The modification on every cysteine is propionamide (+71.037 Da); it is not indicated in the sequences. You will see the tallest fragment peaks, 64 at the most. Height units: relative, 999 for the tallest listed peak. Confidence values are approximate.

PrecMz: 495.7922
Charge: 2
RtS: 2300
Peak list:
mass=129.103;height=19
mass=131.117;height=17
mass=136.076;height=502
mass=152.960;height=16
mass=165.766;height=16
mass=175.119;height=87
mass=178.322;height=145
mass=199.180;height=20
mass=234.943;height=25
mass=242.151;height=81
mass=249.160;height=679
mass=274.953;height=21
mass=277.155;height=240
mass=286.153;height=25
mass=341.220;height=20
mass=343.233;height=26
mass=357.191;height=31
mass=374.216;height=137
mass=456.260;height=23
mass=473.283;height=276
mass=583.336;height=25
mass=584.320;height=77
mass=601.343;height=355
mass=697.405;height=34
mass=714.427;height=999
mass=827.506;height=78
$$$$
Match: YILQVAQR
Confidence in the match: 0.99
Modifications: none
Chemical formula: C45H75N13O12
Monoisotopic mass: 989.5658 Da
Explained intensity: 92%
Bonds covered: 6 of 7
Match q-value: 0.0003
Residues whose order the peaks leave open: A6-Q7
Marked peaks: immonium Y = 136.076, y1 = 175.119, LQ internal = 242.151, a2 = 249.160, b2 = 277.155, y2-NH3 = 286.153, LQV internal = 341.220, y3-NH3 = 357.191, y3 = 374.216, y4-NH3 = 456.260, y4 = 473.283, y5-NH3 = 584.320, y5 = 601.343, y6-NH3 = 697.405, y6 = 714.427, y7 = 827.506

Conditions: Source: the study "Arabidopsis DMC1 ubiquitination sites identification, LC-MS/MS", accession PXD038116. Recorded for this sample: organism: Arabidopsis thaliana; material: recombinant DMC1 protein purified from Escherichia coli; treatment: in vitro ubiquitination assay. Peptides were produced with trypsin as the protease. The mass spectrometer was Orbitrap Fusion Lumos.